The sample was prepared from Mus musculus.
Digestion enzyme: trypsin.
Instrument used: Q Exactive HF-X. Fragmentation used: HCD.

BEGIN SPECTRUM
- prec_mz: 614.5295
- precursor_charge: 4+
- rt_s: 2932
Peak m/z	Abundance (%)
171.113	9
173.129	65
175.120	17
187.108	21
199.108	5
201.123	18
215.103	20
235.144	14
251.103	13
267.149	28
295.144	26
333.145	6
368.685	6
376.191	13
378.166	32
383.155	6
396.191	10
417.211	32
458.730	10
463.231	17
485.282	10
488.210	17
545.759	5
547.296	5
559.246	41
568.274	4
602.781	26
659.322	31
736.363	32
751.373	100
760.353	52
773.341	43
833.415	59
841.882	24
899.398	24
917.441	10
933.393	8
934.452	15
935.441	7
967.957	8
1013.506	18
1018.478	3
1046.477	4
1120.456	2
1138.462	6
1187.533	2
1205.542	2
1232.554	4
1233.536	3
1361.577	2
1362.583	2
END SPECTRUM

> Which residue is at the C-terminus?
Arginine, written R.

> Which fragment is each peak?
y1 at 175.120; b7-18^2 at 378.166; b4 at 488.210; y9^2 at 545.759; y4 at 547.296; b5 at 559.246; y10^2 at 602.781; y11^2 at 659.322; y13^2 at 760.353; b7 at 773.341; y14^2 at 841.882; y15^2 at 899.398; b10-18 at 1120.456; b10 at 1138.462; y10-17 at 1187.533; b11-18 at 1233.536

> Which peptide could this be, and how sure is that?
#1 SREDAVDYSDINEVAEDESRR [secure]

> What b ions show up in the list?
b4, b5, b7 and b10.